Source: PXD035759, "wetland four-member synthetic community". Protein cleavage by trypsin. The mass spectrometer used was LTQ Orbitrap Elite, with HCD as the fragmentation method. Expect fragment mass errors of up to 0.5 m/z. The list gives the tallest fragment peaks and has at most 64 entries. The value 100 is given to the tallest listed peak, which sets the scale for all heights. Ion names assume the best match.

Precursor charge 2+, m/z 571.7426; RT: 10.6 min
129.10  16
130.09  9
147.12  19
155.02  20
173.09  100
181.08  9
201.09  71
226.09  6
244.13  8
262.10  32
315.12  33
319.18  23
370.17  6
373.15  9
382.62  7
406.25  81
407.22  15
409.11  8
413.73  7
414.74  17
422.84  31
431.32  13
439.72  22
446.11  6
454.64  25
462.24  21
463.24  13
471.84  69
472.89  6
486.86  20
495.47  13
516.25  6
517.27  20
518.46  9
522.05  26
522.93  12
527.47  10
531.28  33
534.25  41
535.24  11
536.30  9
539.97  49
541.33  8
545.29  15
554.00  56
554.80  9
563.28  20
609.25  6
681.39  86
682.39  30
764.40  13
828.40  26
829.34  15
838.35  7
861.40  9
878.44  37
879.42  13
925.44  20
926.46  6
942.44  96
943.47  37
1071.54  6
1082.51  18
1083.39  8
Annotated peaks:
| m/z | ion |
|---|---|
| 147.12 | y1 |
| 262.10 | y2 |
| 319.18 | y3 |
| 406.25 | y4 |
| 534.25 | y5 |
| 681.39 | y6 |
| 828.40 | y7 |
| 414.74 | y7^2 |
| 942.44 | y8 |
| 471.84 | y8^2 |
| 1071.54 | y9 |
| 201.09 | b2 |
| 315.12 | b3 |
| 462.24 | b4 |
| 609.25 | b5 |
| 129.10 | y1-H2O |
| 244.13 | y2-H2O |
| 516.25 | y5-H2O |
| 517.27 | y5-NH3 |
| 925.44 | y8-NH3 |
| 173.09 | a2 |
| 407.22 | y4+i |
| 535.24 | y5+i |
| 682.39 | y6+i |
| 829.34 | y7+i |
| 926.46 | y8-NH3+i |
| 943.47 | y8+i |
Possible sequences: {"AENM(+15.99)FQSGDK": 0.99}
Formula: C46H71N13O19S
Error: -0.3 ppm
Backbone bonds with an ion: 9 of 9
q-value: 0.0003
From protein: Large ribosomal subunit protein uL3 (rplC, B8I7X9)
Location: 99-108
Measured neutral mass: 1141.471 Da